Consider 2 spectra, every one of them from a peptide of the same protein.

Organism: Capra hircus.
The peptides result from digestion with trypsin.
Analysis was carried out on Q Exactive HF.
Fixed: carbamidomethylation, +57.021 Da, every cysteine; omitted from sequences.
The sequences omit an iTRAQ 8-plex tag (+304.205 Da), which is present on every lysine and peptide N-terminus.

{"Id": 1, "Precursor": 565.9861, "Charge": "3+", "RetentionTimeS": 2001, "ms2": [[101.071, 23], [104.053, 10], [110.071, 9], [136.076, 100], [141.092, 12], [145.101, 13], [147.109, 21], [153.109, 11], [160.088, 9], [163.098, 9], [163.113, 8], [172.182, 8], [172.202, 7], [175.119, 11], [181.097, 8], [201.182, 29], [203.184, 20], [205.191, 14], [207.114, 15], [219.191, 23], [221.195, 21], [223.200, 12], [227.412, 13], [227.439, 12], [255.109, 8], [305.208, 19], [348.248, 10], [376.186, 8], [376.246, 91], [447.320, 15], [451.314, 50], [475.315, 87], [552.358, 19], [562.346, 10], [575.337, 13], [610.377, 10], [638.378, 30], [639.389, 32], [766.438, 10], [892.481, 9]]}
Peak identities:
451.314,y1
552.358,y2
639.389,y3
376.246,b1
475.315,b2
638.378,b3
766.438,b4
892.481,b6-H2O
348.248,a1
447.320,a2
610.377,a3
101.071,imm. Q
136.076,imm. Y
305.208,cleaved tag
Possible identities:
* AVYQGSFSTK: 0.99

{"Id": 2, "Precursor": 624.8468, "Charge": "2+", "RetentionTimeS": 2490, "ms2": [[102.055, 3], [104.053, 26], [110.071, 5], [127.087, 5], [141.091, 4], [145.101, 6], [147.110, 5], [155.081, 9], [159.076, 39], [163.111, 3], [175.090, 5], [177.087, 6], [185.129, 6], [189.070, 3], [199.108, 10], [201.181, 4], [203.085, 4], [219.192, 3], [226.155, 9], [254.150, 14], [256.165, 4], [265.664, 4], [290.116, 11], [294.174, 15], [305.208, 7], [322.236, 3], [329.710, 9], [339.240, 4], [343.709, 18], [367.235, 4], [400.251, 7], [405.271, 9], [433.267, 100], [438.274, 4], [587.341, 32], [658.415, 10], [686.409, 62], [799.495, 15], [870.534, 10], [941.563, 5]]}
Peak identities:
177.087,y2
433.267,b1
587.341,b3
686.409,b4
799.495,b5
870.534,b6
941.563,b7
102.055,y1-H2O
159.076,y2-H2O
290.116,y3-H2O
405.271,a1
658.415,a4
127.087,internal-PG-CO
155.081,internal-PG
175.090,internal-AM-CO
185.129,internal-IA
189.070,internal-MG
203.085,internal-AM
254.150,internal-PGV
256.165,internal-IAA
104.053,imm. M
Possible identities:
* QPGVIAAMGT: 0.99

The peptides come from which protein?
Collagen alpha-3(VI) chain (COL6A3, A0A452F573).